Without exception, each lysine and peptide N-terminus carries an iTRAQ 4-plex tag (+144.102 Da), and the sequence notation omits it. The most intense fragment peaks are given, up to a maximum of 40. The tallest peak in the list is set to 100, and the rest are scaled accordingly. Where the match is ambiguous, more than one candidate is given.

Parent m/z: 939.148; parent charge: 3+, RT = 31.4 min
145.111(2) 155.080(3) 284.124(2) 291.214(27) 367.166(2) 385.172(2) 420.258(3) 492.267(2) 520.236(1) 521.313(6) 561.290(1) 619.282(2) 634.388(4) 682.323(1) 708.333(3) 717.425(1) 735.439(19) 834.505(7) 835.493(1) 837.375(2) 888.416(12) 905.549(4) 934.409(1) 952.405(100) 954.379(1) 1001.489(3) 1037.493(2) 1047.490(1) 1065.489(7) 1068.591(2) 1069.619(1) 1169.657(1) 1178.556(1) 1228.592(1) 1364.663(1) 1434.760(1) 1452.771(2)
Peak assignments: 952.405 b7+; 291.214 y1+; 735.439 y5+; 888.416 b7-CH4SO+; 834.505 y6+; 1065.489 b8+; 521.313 y3+; 905.549 y7+; 634.388 y4+; 420.258 y2+; 1001.489 b8-CH4SO+; 708.333 b5+; 155.080 PG internal; 385.172 PGET internal; 284.124 PGE internal; 1452.771 y12+; 145.111 cleaved tag; 492.267 b3+; 1037.493 a8+; 1068.591 y8+; 837.375 b6+; 1434.760 y12-H2O+; 1047.490 b8-H2O+; 1169.657 y9+; 1178.556 b9+; 717.425 y5-H2O+; 561.290 b4-H2O+; 934.409 b7-H2O+
Sequences that fit:
1) ISM[Oxidation]SEEDLLNAPGETYAVTLTEK [99%]
Elemental formula: C116[13C]6H199N27[15N]2O44S
Monoisotopic mass: 2814.4088 Da
Bond coverage: 16 of 22
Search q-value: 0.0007
Protein: Plastocyanin (COLO4_26078, A0A1R3HZ20)
Protein positions: 123-145
Taxon: Corchorus olitorius
Order taken from the database: I1-M3, S4-E5, N10-A11, P12-E14

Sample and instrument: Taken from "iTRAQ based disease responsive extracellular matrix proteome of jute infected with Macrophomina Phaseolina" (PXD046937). The sample material stems from Corchorus olitorius. Conditions of this sample: run type: fraction series; material: seedling extracellular matrix; extract: CaCl2-extracted cell wall proteins; itraq mix: uninfected control (114), Macrophomina phaseolina infected 24 h (115), 48 h (116), 96 h (117); fraction: SCX fraction 7. Proteins were cut into peptides with trypsin. The experiment used TripleTOF 6600 as its mass spectrometer.